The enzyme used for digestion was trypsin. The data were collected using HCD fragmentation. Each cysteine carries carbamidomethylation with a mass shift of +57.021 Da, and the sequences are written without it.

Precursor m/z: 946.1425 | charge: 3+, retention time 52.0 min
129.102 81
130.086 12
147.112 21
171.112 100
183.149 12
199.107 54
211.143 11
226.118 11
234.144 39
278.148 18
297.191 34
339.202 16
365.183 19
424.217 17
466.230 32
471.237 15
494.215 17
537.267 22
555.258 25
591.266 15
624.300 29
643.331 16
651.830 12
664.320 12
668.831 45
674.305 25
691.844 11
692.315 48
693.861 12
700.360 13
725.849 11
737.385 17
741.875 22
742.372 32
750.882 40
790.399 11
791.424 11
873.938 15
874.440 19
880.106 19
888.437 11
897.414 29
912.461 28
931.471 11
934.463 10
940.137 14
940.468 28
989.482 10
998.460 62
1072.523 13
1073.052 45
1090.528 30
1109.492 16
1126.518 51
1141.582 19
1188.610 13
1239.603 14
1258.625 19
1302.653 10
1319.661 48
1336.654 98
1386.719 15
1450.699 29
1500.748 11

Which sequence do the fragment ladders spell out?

The precursor has m/z 946.1425 and charge 3+, which gives a neutral mass of 2835.406 Da.

y ladder as read from the C-terminus, with water plus a proton (19.018) as the base:
y1 147.112: +128.094 = K
y2 234.144: +87.032 = S
y3 365.183: +131.039 = M
y4 466.230: +101.047 = T
y5 537.267: +71.037 = A
y6 624.300: +87.033 = S
y7 737.385: +113.085 = L/I
y8 897.414: +160.029 = C(+57.02)
y9 998.460: +101.046 = T
y10 1126.518: +128.058 = Q
y11 1239.603: +113.085 = L/I
y12 1336.654: +97.051 = P
y13 1450.699: +114.045 = N
Mass difference, last y ion to MH+: 1385.71 = an unassigned stretch

Reading from the N-terminal end, the b series starts at a proton (1.007):
b2 199.107: +198.100 = a gap that fits P + T (order open)
b4 424.217: +225.110 = a gap that fits P + Q (order open)
b5 555.258: +131.041 = M
b6 692.315: +137.057 = H
b8 888.437: +196.122 = a gap that fits P + V (order open)
b9 989.482: +101.045 = T
b10 1090.528: +101.046 = T
b12 1258.625: +168.097 = a gap that fits A + P (order open)
b13 1386.719: +128.094 = K
b14 1500.748: +114.029 = N

Result: [gap 198.100][gap 225.110]MH[gap 196.122]TT[gap 168.097]KNPLQTCLSATMSK, incomplete where a mass is shown. Mass does not tell L from I, so L stands for either.

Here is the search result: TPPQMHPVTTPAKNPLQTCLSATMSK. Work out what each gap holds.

TP accounts for the 198.100 gap (calc. 198.100).
PQ accounts for the 225.110 gap (calc. 225.111).
PV accounts for the 196.122 gap (calc. 196.121).
PA accounts for the 168.097 gap (calc. 168.090).
Calculated mass 2835.408 Da; observed 2835.406 Da.

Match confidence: almost certain
Matched peaks: 171.112 -> a2, 1336.654 -> y12, 129.102 -> y1-H2O, 998.460 -> y9, 199.107 -> b2, 1126.518 -> y10, 1319.661 -> y24++, 692.315 -> b6, 668.831 -> y12++, 1073.052 -> y20++, 750.882 -> b14++, 234.144 -> y2, 297.191 -> PAK internal, 466.230 -> y4, 742.372 -> b14-NH3++, 1090.528 -> b10, 897.414 -> y8, 624.300 -> y6, 1450.699 -> y13, 940.468 -> prec-NH3+++, 912.461 -> y25+++, 555.258 -> b5, 674.305 -> b6-H2O, 741.875 -> b14-H2O++, 537.267 -> y5, 147.112 -> y1, 1258.625 -> b12, 365.183 -> y3, 1141.582 -> y21++, 874.440 -> y16++ iso1, 880.106 -> y24+++, 278.148 -> b3-H2O, 424.217 -> b4, 494.215 -> PQMH internal, 737.385 -> y7, 1109.492 -> y10-NH3, 339.202 -> PLQ internal, 873.938 -> y16++, 1386.719 -> b13, 591.266 -> PPQMH internal, 940.137 -> prec-H2O+++, 1239.603 -> y11, 1072.523 -> b10-H2O, 183.149 -> PL-CO internal, 664.320 -> a6, 130.086 -> y1-NH3, 693.861 -> b13++, 790.399 -> b15-H2O++, 1500.748 -> b14, 725.849 -> y13++, 211.143 -> PL internal, 226.118 -> PQ internal, 888.437 -> b8, 989.482 -> b9